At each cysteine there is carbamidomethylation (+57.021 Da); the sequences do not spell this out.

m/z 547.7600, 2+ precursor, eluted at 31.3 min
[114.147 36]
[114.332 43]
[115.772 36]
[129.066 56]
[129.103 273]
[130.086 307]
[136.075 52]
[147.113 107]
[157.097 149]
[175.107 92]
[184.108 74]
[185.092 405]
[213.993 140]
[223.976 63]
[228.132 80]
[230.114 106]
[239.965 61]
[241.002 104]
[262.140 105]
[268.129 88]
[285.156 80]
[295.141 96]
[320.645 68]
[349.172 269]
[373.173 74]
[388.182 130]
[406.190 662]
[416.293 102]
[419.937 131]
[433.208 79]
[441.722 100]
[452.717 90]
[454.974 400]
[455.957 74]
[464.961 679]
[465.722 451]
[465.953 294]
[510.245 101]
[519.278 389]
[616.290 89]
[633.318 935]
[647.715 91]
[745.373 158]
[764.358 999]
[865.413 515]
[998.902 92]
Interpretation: GATTMNIGSDK (0.99)
Mods: none | Chemical formula: C43H75N13O18S | Share of listed intensity explained: 56% | Backbone bonds with an ion: 9 of 10 | Protein's organism: Homo sapiens
Peak identities: 129.066 -> b2; 129.103 -> y1-H2O; 130.086 -> y1-NH3; 147.113 -> y1; 228.132 -> internal NI; 230.114 -> b3; 262.140 -> y2; 285.156 -> internal NIG; 349.172 -> y3; 373.173 -> internal IGSD; 388.182 -> y4-H2O; 406.190 -> y4; 433.208 -> y8(2+); 510.245 -> y10-H2O(2+); 519.278 -> y5; 616.290 -> y6-NH3; 633.318 -> y6; 764.358 -> y7; 865.413 -> y8

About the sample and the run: Organism of origin: Homo sapiens. Method used for fragmentation: HCD.